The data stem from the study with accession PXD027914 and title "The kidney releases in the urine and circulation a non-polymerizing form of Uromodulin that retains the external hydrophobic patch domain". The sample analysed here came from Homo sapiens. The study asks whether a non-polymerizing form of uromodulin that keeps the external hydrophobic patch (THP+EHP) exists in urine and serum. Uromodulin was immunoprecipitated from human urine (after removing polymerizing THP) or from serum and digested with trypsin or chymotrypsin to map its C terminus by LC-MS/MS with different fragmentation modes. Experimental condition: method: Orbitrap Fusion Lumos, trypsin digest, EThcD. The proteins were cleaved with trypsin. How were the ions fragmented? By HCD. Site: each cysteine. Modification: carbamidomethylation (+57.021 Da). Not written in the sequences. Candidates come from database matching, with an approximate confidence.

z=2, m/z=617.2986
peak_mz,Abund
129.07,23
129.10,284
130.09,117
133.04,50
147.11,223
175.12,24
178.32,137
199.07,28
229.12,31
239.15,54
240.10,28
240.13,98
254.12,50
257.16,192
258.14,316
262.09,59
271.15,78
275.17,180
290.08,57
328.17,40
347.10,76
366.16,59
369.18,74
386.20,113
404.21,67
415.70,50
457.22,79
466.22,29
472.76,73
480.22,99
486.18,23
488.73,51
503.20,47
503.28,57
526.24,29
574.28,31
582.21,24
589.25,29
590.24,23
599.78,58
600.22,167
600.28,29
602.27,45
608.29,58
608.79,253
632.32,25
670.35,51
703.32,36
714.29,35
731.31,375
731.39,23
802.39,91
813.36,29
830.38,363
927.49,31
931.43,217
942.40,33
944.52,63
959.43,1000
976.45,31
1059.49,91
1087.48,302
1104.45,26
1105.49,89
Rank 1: CEGRVEVEQK
Conf.: 99%
Next best: none found
Modified residues: only the fixed ones; Chemical formula: C49H84N16O19S; Mass error: +0.6 ppm; Intensity explained: 80%; Source protein: CD5 antigen-like (CD5L, O43866); Species: Homo sapiens; Order taken from the database: C1-E2
Annotated peaks: y1-18 at 129.10, y1-17 at 130.09, a1 at 133.04, y1 at 147.11, internal VE at 229.12, y2-18 at 257.16, y2-17 at 258.14, a2 at 262.09, y2 at 275.17, b2 at 290.08, b3 at 347.10, b6^2 at 366.16, y3-18 at 386.20, y3 at 404.21, b7^2 at 415.70, y8^2 at 472.76, b8^2 at 480.22, b4-17 at 486.18, b4 at 503.20, y4 at 503.28, a5 at 574.28, b5 at 602.27, precursor-18^2 at 608.29, precursor-17^2 at 608.79, y5 at 632.32, a6 at 703.32, b6-17 at 714.29, b6 at 731.31, y6 at 731.39, a7 at 802.39, b7-17 at 813.36, b7 at 830.38, y8-17 at 927.49, a8 at 931.43, b8-17 at 942.40, y8 at 944.52, b8 at 959.43, a9 at 1059.49, b9 at 1087.48